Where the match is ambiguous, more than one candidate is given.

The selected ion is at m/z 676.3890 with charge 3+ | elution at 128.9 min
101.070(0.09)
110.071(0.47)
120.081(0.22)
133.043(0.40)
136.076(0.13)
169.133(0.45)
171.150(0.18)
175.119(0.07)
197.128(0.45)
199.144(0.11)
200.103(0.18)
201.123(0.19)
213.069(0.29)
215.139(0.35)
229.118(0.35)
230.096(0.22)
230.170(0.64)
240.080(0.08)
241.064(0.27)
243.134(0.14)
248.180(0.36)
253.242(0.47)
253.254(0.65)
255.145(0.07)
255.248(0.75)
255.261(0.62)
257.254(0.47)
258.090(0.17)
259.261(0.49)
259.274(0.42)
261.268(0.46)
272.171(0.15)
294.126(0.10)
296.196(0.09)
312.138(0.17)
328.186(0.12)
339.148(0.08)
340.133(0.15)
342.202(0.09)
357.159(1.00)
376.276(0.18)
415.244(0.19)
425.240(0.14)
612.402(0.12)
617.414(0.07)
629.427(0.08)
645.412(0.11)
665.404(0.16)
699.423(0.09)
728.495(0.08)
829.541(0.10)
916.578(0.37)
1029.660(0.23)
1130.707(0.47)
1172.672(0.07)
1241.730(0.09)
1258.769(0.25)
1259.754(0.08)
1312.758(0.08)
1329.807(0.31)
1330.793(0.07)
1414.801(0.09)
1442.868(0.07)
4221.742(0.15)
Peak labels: 175.119 [y1], 272.171 [y2], 629.427 [y3], 728.495 [y4], 829.541 [y5], 916.578 [y6], 1029.660 [y7], 1130.707 [y8], 1258.769 [y9], 1329.807 [y10], 665.404 [y10^2], 258.090 [b2], 357.159 [b3], 255.145 [y2-NH3], 612.402 [y3-NH3], 1241.730 [y9-NH3], 240.080 [b2-H2O], 339.148 [b3-H2O], 133.043 [a1], 230.096 [a2], 296.196 [internal PVV], 328.186 [internal VVE], 342.202 [internal VEI], 425.240 [internal PVVE], 645.412 [internal STVK(tmt)], 101.070 [imm Q], 230.170 [tag ion]
Ranking:
1. C(cam)PVVEIAQTLSTVK(tmt)PR [firm, 99%]
Modified residues: carbamidomethylation on C1 and a TMT 6/10/11-plex tag on K14
Chemical formula: C86[13C]4H156N23[15N]O26S
Calculated mass: 2026.1448 Da
Intensity explained: 37%
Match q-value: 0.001
Organism: Mytilus galloprovincialis

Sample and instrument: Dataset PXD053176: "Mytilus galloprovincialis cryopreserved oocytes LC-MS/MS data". The sample was obtained from Mytilus galloprovincialis. Sample conditions: material: oocytes; multiplexed conditions: seawater control, DMSO 1.5 M, ethylene glycol 1.5 M, each cryoprotectant with flash freezing or monitored slow freezing; fraction: 7. Proteins were subjected to digestion with trypsin. Instrument of acquisition: LTQ Orbitrap Elite.